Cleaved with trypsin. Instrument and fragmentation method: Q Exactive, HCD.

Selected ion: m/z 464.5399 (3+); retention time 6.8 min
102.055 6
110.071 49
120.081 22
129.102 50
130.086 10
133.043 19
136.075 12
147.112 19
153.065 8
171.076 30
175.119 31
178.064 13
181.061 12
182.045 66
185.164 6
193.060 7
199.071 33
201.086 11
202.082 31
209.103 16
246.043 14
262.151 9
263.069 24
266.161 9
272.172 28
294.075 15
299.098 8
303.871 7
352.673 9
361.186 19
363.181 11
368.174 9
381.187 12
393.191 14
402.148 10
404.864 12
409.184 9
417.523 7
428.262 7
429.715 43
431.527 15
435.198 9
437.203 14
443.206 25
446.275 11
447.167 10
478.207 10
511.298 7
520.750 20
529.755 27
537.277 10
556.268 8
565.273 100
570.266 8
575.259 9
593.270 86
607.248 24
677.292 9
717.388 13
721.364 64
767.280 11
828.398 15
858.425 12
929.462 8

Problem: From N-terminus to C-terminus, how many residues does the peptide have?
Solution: Length: 12 residues.

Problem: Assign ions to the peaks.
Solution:
y1 +R	175.119
y2 +S	262.151
y3 +M	393.191
y5 +EA	593.270
y6 +K	721.364
y6(2+)	361.186
y7 +H	858.425
y7(2+)	429.715
y8 +A	929.462
y9(2+) +E	529.755
y10(2+) +A	565.273
b2 +DM(+15.99)	263.069
y5-18	575.259
y6-17(2+)	352.673
y9-18(2+)	520.750
y10-18(2+)	556.268
b2-64	199.071
b6-64	607.248
precursor-64(3+)	443.206
internal AE	201.086
internal AH	209.103
internal HK	266.161
internal AEAH	409.184
immonium E	102.055
immonium H	110.071

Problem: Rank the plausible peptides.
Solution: {"DM(+15.99)AEAHKEAMSR": "99%"}

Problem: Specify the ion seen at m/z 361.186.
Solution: Identity of m/z 361.186: y6(2+) - the last 6 residues (KEAMSR), charge 2+.

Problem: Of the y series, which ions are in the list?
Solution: y1, y2, y3, y5, y6, y7, y8, y9 and y10.

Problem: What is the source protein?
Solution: 26S proteasome non-ATPase regulatory subunit 9 (PSMD9, O00233), residues 111 to 122.

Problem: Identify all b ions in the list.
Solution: b2.